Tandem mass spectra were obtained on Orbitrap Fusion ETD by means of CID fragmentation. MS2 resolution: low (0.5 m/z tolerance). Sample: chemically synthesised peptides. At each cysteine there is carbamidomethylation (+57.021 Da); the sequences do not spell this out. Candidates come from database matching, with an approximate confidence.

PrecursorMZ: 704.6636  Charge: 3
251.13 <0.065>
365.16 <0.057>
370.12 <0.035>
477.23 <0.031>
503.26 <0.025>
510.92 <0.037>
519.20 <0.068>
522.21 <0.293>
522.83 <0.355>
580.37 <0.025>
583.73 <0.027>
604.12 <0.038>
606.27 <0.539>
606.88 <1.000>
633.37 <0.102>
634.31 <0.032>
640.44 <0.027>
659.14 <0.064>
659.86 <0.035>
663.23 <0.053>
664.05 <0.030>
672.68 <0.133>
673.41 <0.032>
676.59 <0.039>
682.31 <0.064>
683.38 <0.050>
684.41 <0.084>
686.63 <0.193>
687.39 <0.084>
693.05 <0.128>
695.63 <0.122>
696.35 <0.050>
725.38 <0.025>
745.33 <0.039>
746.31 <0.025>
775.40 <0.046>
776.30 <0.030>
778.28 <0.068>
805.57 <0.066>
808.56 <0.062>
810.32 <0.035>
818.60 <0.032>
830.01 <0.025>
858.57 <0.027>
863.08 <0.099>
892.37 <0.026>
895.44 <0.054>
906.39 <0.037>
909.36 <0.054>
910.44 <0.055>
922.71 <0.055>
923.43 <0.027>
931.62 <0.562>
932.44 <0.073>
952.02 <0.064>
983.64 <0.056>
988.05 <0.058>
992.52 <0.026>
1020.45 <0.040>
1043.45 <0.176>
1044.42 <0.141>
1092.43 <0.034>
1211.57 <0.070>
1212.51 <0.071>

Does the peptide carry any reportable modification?
No, nothing to report.

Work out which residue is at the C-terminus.
K, that is, lysine.

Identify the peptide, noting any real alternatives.
HLHDLEFQWKDGETNDK [0.99]

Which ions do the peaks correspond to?
b2 = 251.13, y4 = 477.23, b4 = 503.26, b8++ = 510.92, y5 = 606.27, y6 = 663.23, y6 isotope = 664.05, y11++ = 684.41, b11++ = 725.38, b6 = 745.33, y7 = 778.28, y13++ = 805.57, b13++ = 818.60, y14++ = 863.08, b7 = 892.37, y8 = 906.39, y15++ = 931.62, b16++ = 983.64, y16++ = 988.05, b8 = 1020.45, y9 = 1092.43

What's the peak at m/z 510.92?
The peak at m/z 510.92 is assigned to b8++, which represents the first 8 residues (HLHDLEFQ), charge 2+.

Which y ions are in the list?
y4, y5, y6, y7, y8, y9, y11, y13, y14, y15 and y16.

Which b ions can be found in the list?
b2, b4, b6, b7, b8, b11, b13 and b16.